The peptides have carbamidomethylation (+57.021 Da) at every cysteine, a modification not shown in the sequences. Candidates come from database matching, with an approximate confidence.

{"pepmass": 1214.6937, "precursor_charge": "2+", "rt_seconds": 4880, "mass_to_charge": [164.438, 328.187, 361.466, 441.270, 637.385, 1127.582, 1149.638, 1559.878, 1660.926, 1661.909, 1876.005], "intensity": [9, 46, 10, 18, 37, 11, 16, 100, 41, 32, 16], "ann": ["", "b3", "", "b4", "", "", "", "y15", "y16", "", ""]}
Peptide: DVLLLDVTPLSLGIETLGGVFTR
How sure: tentative, 60%
Precursor neutral mass: 2427.373 Da

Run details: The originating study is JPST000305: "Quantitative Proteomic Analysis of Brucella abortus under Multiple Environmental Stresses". The sample under study is from Brucella abortus. Experimental condition: strain: 104-M; material: cells. Proteins were cut into peptides with trypsin. Acquisition was done on Q Exactive.